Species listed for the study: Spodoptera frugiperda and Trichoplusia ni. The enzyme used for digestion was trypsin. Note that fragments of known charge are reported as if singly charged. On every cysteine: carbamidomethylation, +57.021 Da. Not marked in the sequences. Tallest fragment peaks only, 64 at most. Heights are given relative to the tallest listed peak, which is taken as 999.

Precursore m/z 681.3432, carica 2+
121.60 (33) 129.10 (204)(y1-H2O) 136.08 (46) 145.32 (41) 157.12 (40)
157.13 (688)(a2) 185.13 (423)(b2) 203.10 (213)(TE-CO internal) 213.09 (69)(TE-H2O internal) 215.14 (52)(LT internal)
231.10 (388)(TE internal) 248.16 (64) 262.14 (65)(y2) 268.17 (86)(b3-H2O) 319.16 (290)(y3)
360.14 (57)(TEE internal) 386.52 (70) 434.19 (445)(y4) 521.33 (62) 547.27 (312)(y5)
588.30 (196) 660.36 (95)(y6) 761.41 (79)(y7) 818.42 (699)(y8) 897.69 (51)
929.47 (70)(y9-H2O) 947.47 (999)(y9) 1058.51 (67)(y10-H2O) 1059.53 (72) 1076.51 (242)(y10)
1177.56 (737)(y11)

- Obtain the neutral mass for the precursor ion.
  Evaluating 2 × (m/z − 1.00728) gives 1360.672 Da.

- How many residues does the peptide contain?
  Its length is 13 residues.

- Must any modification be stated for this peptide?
  Yes. Modification entry: deamidation on N12.

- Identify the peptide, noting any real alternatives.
  1. ALTEEGTLLDGN(+0.98)K, probability 98%

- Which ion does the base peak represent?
  The ion observed at m/z 947.47 is y9. It represents the last 9 residues (EGTLLDGNK), charge 1+.

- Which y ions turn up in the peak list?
  y2, y3, y4, y5, y6, y7, y8, y9, y10 and y11.

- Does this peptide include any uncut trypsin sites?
  Count: 0.

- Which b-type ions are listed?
  b2.